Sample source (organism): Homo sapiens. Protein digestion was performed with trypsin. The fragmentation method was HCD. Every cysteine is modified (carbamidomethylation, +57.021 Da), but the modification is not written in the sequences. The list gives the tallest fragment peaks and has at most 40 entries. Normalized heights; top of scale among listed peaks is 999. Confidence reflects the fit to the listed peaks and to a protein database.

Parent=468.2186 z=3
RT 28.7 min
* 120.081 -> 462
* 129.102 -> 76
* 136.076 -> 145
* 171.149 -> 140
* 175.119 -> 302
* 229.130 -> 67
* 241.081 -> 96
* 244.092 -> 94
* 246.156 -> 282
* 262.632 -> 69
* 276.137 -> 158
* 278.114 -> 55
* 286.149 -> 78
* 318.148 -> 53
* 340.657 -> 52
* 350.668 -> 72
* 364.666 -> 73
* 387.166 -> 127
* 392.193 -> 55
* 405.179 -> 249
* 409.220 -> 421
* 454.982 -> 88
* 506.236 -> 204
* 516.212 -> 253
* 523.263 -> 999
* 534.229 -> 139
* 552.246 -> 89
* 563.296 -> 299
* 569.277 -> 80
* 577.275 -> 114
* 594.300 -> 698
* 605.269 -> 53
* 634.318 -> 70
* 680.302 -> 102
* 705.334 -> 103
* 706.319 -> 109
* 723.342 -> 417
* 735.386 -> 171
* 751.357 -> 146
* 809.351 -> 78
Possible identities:
1) M(+15.99)KEFQEANYAR (0.99)
PTMs: oxidation on M1
Protein: Polyhomeotic-like protein 1 (PHC1, P78364)
Location: 842-852
Neutral mass: 1401.634 Da
Ion assignments: 175.119 y1+ | 246.156 y2+ | 409.220 y3+ | 523.263 y4+ | 594.300 y5+ | 723.342 y6+ | 276.137 b2+ | 405.179 b3+ | 552.246 b4+ | 680.302 b5+ | 340.657 b5++ | 809.351 b6+ | 229.130 y2-NH3+ | 392.193 y3-NH3+ | 506.236 y4-NH3+ | 577.275 y5-NH3+ | 705.334 y6-H2O+ | 706.319 y6-NH3+ | 387.166 b3-H2O+ | 278.114 NY internal | 120.081 F immonium | 136.076 Y immonium